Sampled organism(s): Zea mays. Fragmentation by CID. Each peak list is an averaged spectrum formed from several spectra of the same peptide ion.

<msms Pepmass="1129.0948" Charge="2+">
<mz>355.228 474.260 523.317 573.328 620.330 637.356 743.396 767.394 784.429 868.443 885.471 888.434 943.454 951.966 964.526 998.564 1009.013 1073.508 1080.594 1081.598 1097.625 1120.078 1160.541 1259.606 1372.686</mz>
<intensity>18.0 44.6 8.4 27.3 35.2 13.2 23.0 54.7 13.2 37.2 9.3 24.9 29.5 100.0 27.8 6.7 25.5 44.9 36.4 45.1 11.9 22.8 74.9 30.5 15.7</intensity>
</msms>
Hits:
  QLLPANFTLVSGQEDAVDLAR (confidence 99%)
Modifications: none; Theoretical neutral mass: 2256.1750 Da; Backbone bonds with an ion: 11 of 20; Residues whose order the peaks leave open: Q1-L3, P4-A5, G12-Q13, E14-A16, D18-R21
Marked peaks:
355.228  b3
474.260  y4
523.317  b5
573.328  y5
620.330  b6-NH3
637.356  b6
767.394  b7-NH3
784.429  b7
868.443  b8-NH3
885.471  b8
888.434  y8
943.454  y18-NH3++
951.966  y18++
998.564  b9
1073.508  y10
1080.594  b10-NH3
1081.598  b10-NH3 13C
1097.625  b10
1120.078  precursor-H2O++
1160.541  y11
1259.606  y12
1372.686  y13